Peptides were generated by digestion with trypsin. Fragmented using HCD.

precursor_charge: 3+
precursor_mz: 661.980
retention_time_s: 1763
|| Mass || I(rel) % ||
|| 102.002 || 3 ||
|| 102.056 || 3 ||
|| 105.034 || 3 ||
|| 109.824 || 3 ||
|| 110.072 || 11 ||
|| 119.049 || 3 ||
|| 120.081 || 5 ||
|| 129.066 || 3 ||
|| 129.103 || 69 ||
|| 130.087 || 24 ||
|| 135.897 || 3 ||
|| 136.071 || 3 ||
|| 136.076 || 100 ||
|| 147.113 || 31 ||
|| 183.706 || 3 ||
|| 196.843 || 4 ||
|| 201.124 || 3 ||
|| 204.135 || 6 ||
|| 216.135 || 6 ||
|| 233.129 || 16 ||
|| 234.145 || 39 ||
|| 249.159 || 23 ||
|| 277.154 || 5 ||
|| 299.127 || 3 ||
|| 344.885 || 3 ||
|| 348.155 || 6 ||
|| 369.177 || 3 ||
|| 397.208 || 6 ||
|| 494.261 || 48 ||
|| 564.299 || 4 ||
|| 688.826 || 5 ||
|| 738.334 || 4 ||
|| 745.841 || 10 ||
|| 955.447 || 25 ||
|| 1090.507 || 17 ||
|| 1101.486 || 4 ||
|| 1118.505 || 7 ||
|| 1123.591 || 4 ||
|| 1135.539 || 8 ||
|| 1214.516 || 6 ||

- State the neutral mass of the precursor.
  Evaluating 3 × (m/z − 1.00728) gives 1982.918 Da.

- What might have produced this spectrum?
  YIMRYNNYKEDPYSK
Confidence: 99%

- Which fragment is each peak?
  136.076 = immonium Y, 129.103 = y1-H2O, 494.261 = y4, 234.145 = y2, 147.113 = y1, 955.447 = b7, 130.087 = y1-NH3, 249.159 = a2, 745.841 = b11²⁺, 1118.505 = b8, 397.208 = y3, 348.155 = int(PYS), 216.135 = y2-H2O, 277.154 = b2, 564.299 = b4, 1101.486 = b8-NH3, 738.334 = y6, 102.056 = immonium E

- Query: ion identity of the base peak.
  The peak at m/z 136.076 is immonium Y: the immonium ion of tyrosine.

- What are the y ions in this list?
  y1, y2, y3, y4 and y6.